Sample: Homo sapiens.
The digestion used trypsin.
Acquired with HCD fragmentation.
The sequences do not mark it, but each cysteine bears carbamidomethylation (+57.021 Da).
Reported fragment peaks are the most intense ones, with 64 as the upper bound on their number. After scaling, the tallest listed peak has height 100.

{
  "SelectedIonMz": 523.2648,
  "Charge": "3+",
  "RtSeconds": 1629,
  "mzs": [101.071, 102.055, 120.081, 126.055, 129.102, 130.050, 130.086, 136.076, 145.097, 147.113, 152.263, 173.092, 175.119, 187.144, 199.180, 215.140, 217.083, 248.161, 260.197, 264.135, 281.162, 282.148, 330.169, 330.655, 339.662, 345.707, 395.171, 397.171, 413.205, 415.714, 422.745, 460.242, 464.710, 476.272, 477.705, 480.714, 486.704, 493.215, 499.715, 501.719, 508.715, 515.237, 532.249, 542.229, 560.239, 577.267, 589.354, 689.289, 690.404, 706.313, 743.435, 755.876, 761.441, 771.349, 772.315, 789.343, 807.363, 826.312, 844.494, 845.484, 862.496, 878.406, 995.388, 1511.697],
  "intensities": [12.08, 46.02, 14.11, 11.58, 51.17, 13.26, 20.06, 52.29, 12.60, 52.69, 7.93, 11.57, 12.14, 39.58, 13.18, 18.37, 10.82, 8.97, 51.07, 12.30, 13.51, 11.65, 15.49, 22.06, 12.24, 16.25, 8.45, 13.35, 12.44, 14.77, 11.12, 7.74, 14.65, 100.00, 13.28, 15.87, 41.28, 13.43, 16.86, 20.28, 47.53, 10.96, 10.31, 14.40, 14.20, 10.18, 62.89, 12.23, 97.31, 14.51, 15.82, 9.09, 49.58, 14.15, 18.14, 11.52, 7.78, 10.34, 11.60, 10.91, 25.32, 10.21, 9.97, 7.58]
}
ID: [+42.0106]-QKDYETATLSEIK (confident)
Elemental formula: C68H110N16O26
Source protein: Alpha-actinin-1 (ACTN1, P12814)
Protein positions: 419-431
Species: Homo sapiens
Observed mass: 1566.773 Da
Peak annotations: 101.071 is imm(Q), 102.055 is imm(E), 129.102 is y1-18, 130.086 is y1-17, 136.076 is imm(Y), 145.097 is int. TA-28, 147.113 is y1, 173.092 is int. TA, 187.144 is int. TL-28, 215.140 is int. TL, 217.083 is int. SE, 260.197 is y2, 281.162 is b2-18, 282.148 is b2-17, 330.169 is int. LSE, 345.707 is y6(2+), 395.171 is b6-18(2+), 397.171 is b3-17, 422.745 is y8-18(2+), 476.272 is y4, 560.239 is b4-17, 577.267 is b4, 589.354 is y5, 689.289 is b5-17, 690.404 is y6, 706.313 is b5, 743.435 is y7-18, 761.441 is y7, 789.343 is b6-18, 807.363 is b6, 844.494 is y8-18, 862.496 is y8, 878.406 is b7